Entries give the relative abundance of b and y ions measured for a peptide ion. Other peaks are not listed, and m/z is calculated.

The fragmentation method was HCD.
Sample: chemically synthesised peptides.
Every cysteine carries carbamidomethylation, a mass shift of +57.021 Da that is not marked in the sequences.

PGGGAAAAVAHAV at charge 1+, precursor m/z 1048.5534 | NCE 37
155.081 5 b2
212.103 14 b3
269.124 36 b4
326.182 39 y3
340.162 81 b5
397.219 15 y4
411.199 88 b6
482.236 100 b7
496.288 4 y5
553.273 92 b8
567.325 5 y6
652.341 34 b9
709.399 2 y8
723.378 20 b10
860.437 14 b11
931.474 6 b12

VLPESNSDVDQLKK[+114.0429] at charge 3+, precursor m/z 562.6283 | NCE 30
213.160 29 b2
261.156 18 y1
373.214 2 y5++
389.251 22 y2
422.748 1 y6++
502.335 16 y3
624.315 4 y10++
630.393 11 y4
688.836 2 y11++
737.363 100 y12++
745.420 28 y5
793.905 2 y13++
842.389 2 b8
844.489 8 y6
959.516 5 y7
1046.548 6 y8
1160.591 3 y9
1247.623 12 y10
1376.665 2 y11

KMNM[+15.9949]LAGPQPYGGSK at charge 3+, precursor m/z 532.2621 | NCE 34
147.113 4 y1
234.145 4 y2
261.114 9 b4++
291.166 5 y3
304.656 7 y6++
348.188 24 y4
374.186 5 b3
381.685 1 b7++
417.211 5 y8++
511.251 15 y5
521.221 16 b4
608.304 100 y6
634.305 11 b5
705.342 14 b6
736.362 3 y7
762.364 36 b7
833.415 3 y8
890.437 8 y9
987.475 3 b9

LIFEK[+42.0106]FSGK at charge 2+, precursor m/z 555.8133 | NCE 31
147.113 2 y1
204.134 3 y2
227.175 21 b2
291.166 7 y3
374.244 1 b3
438.235 12 y4
442.729 15 y7++
499.271 2 y8++
608.340 19 y5
737.383 18 y6
884.451 100 y7
997.535 7 y8

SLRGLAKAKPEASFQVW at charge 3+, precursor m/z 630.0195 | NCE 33
201.123 3 b2
205.097 83 y1
304.166 25 y2
357.224 6 b3
399.253 2 b8++
463.301 7 b9++
527.330 5 b5
576.348 7 b11++
598.367 11 b6
611.867 14 b12++
655.383 25 b13++
726.462 10 b7
728.917 55 b14++
792.946 100 b15++
797.499 11 b8
842.481 53 b16++
925.594 17 b9
1151.690 2 b11

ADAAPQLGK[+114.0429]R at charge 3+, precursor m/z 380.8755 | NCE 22
175.119 1 y1
187.071 15 b2
258.108 11 b3
294.185 2 y4++
329.146 6 b4
406.741 100 y6++
417.257 2 y2
426.198 1 b5
442.259 11 y7++
474.278 20 y3
477.778 5 y8++
535.291 3 y9++
554.257 4 b6
587.362 17 y4
715.421 4 y5
812.474 8 y6

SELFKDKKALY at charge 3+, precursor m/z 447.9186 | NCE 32
182.081 74 y1
217.082 91 b2
295.165 19 y2
311.700 5 y5++
330.166 11 b3
366.202 2 y3
433.261 35 y7++
494.297 20 y4
506.795 88 y8++
524.295 3 b9++
563.337 100 y9++
580.837 4 b10++
622.392 20 y5
627.858 22 y10++
720.356 5 b6
737.419 39 y6
865.514 48 y7
1012.583 10 y8

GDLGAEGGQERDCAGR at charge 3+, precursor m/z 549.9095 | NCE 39
173.056 4 b2
175.119 8 y1
232.140 4 y2
286.140 4 b3
303.178 4 y3
343.161 2 b4
367.672 8 y6++
414.198 1 b5
432.193 2 y7++
463.208 20 y4
496.222 1 y8++
524.733 5 y9++
553.244 52 y10++
578.235 8 y5
617.765 35 y11++
653.284 31 y12++
673.276 8 b13++
681.794 100 y13++
738.336 9 y14++
785.342 1 b9

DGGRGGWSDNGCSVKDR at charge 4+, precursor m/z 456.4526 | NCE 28
173.056 8 b2
175.119 18 y1
230.077 3 b3
290.146 12 y2
302.674 3 y5++
343.654 9 b7++
379.837 6 y10+++
382.690 8 y6++
387.170 10 b8++
411.200 49 y7++
418.241 19 y3
443.200 3 b5
468.222 88 y8++
500.221 27 b6
517.309 10 y4
525.735 74 y9++
550.918 28 y15+++
569.251 100 y10++
569.925 38 y16+++
604.341 33 y5
686.300 27 b7
764.372 15 y6
773.333 8 b8
821.393 19 y7
888.359 4 b9
935.436 3 y8